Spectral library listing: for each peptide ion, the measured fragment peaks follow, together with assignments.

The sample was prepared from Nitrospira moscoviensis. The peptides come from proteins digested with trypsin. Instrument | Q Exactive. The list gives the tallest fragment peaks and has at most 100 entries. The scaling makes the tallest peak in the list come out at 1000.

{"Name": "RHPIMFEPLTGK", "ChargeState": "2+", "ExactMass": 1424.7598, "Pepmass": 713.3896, "peakList": [
  {"mz": 101.072, "h": 156},
  {"mz": 102.056, "h": 146, "label": "immonium E"},
  {"mz": 110.072, "h": 563, "label": "immonium H"},
  {"mz": 112.087, "h": 115, "label": "immonium R-NH3"},
  {"mz": 120.081, "h": 254, "label": "immonium F"},
  {"mz": 123.081, "h": 93},
  {"mz": 124.182, "h": 82},
  {"mz": 129.103, "h": 1000, "label": "y1-H2O"},
  {"mz": 130.087, "h": 258, "label": "y1-NH3"},
  {"mz": 136.076, "h": 226},
  {"mz": 137.237, "h": 96},
  {"mz": 143.118, "h": 99},
  {"mz": 147.113, "h": 420, "label": "y1"},
  {"mz": 157.108, "h": 152},
  {"mz": 158.093, "h": 105},
  {"mz": 159.092, "h": 108},
  {"mz": 161.993, "h": 102},
  {"mz": 169.135, "h": 99},
  {"mz": 173.129, "h": 92},
  {"mz": 175.120, "h": 380},
  {"mz": 183.149, "h": 123},
  {"mz": 184.196, "h": 79},
  {"mz": 186.125, "h": 93, "label": "y2-H2O"},
  {"mz": 191.032, "h": 113},
  {"mz": 204.135, "h": 300, "label": "y2"},
  {"mz": 209.140, "h": 324},
  {"mz": 211.144, "h": 112},
  {"mz": 213.013, "h": 120},
  {"mz": 219.116, "h": 91},
  {"mz": 228.110, "h": 82},
  {"mz": 237.135, "h": 256},
  {"mz": 246.158, "h": 107},
  {"mz": 262.673, "h": 98},
  {"mz": 294.168, "h": 107, "label": "b2"},
  {"mz": 301.025, "h": 107},
  {"mz": 305.183, "h": 461, "label": "y3"},
  {"mz": 465.253, "h": 92},
  {"mz": 470.339, "h": 166},
  {"mz": 504.302, "h": 113, "label": "b4"},
  {"mz": 515.318, "h": 253, "label": "y5"},
  {"mz": 611.402, "h": 98},
  {"mz": 816.379, "h": 125},
  {"mz": 836.131, "h": 133},
  {"mz": 884.456, "h": 103},
  {"mz": 911.462, "h": 512, "label": "b7"},
  {"mz": 967.454, "h": 92},
  {"mz": 1093.600, "h": 149},
  {"mz": 1189.616, "h": 152}
]}
Assignment confidence: 0.99

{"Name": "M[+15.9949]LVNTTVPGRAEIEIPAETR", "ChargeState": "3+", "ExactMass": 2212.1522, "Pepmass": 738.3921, "peakList": [
  {"mz": 155.081, "h": 32, "label": "internal-PG"},
  {"mz": 158.092, "h": 32, "label": "y1-NH3"},
  {"mz": 159.077, "h": 39},
  {"mz": 159.092, "h": 91},
  {"mz": 161.153, "h": 35},
  {"mz": 169.097, "h": 55, "label": "internal-PA"},
  {"mz": 169.134, "h": 469},
  {"mz": 173.092, "h": 29},
  {"mz": 173.128, "h": 47, "label": "internal-TV-CO"},
  {"mz": 175.119, "h": 200, "label": "y1"},
  {"mz": 183.150, "h": 138, "label": "internal-IP-CO"},
  {"mz": 185.165, "h": 41},
  {"mz": 197.129, "h": 174, "label": "b2-CH4SO"},
  {"mz": 199.108, "h": 33},
  {"mz": 199.181, "h": 29},
  {"mz": 201.123, "h": 28, "label": "internal-TV"},
  {"mz": 211.144, "h": 50, "label": "internal-IP"},
  {"mz": 212.102, "h": 33},
  {"mz": 214.117, "h": 30},
  {"mz": 216.097, "h": 76, "label": "internal-NT"},
  {"mz": 218.150, "h": 44},
  {"mz": 227.102, "h": 40},
  {"mz": 233.132, "h": 1000, "label": "a2"},
  {"mz": 239.114, "h": 37},
  {"mz": 259.141, "h": 33, "label": "y2-NH3"},
  {"mz": 261.101, "h": 32},
  {"mz": 261.127, "h": 557, "label": "b2"},
  {"mz": 261.155, "h": 35},
  {"mz": 268.166, "h": 104},
  {"mz": 268.201, "h": 36},
  {"mz": 276.167, "h": 512, "label": "y2"},
  {"mz": 278.187, "h": 66},
  {"mz": 281.126, "h": 31},
  {"mz": 282.182, "h": 41, "label": "internal-IPA"},
  {"mz": 292.130, "h": 32},
  {"mz": 294.153, "h": 44},
  {"mz": 296.198, "h": 247, "label": "b3-CH4SO"},
  {"mz": 298.141, "h": 70, "label": "internal-PAE"},
  {"mz": 299.137, "h": 78},
  {"mz": 342.186, "h": 65, "label": "b3-H2O"},
  {"mz": 345.214, "h": 51},
  {"mz": 360.196, "h": 507, "label": "b3"},
  {"mz": 360.241, "h": 29},
  {"mz": 380.194, "h": 30},
  {"mz": 398.206, "h": 67},
  {"mz": 410.244, "h": 35},
  {"mz": 426.206, "h": 29},
  {"mz": 474.239, "h": 32, "label": "b4"},
  {"mz": 556.273, "h": 93, "label": "y5-NH3"},
  {"mz": 573.300, "h": 244, "label": "y5"},
  {"mz": 580.323, "h": 103},
  {"mz": 643.354, "h": 129},
  {"mz": 651.398, "h": 83},
  {"mz": 679.393, "h": 153},
  {"mz": 686.381, "h": 156, "label": "y6"},
  {"mz": 690.341, "h": 33},
  {"mz": 711.378, "h": 75, "label": "y13-NH3^2"},
  {"mz": 719.888, "h": 367, "label": "y13^2"},
  {"mz": 726.372, "h": 28},
  {"mz": 753.397, "h": 38},
  {"mz": 769.422, "h": 100, "label": "y14^2"},
  {"mz": 780.414, "h": 78},
  {"mz": 798.464, "h": 60},
  {"mz": 798.912, "h": 46},
  {"mz": 815.425, "h": 58, "label": "y7"},
  {"mz": 819.943, "h": 214, "label": "y15^2"},
  {"mz": 826.457, "h": 85},
  {"mz": 849.450, "h": 34},
  {"mz": 856.918, "h": 28},
  {"mz": 866.463, "h": 31},
  {"mz": 870.466, "h": 183, "label": "y16^2"},
  {"mz": 892.454, "h": 37},
  {"mz": 917.478, "h": 36},
  {"mz": 918.478, "h": 96, "label": "y17-H2O^2"},
  {"mz": 918.979, "h": 149, "label": "y17-NH3^2"},
  {"mz": 926.474, "h": 32},
  {"mz": 927.491, "h": 624, "label": "y17^2"},
  {"mz": 961.513, "h": 42},
  {"mz": 968.510, "h": 112, "label": "y18-NH3^2"},
  {"mz": 977.025, "h": 326, "label": "y18^2"},
  {"mz": 982.503, "h": 37},
  {"mz": 997.003, "h": 33},
  {"mz": 1025.547, "h": 35},
  {"mz": 1026.610, "h": 35},
  {"mz": 1030.551, "h": 70},
  {"mz": 1033.562, "h": 64, "label": "y19^2"},
  {"mz": 1038.553, "h": 47},
  {"mz": 1039.061, "h": 72},
  {"mz": 1039.549, "h": 83, "label": "y9-H2O"},
  {"mz": 1057.549, "h": 34, "label": "y9"},
  {"mz": 1060.575, "h": 31},
  {"mz": 1128.593, "h": 68, "label": "y10"},
  {"mz": 1146.592, "h": 33},
  {"mz": 1163.608, "h": 44},
  {"mz": 1168.600, "h": 62},
  {"mz": 1267.645, "h": 40, "label": "b12-H2O"},
  {"mz": 1281.683, "h": 40},
  {"mz": 1378.734, "h": 31},
  {"mz": 1421.737, "h": 102, "label": "y13-NH3"},
  {"mz": 1578.803, "h": 45}
]}
Assignment confidence: 0.99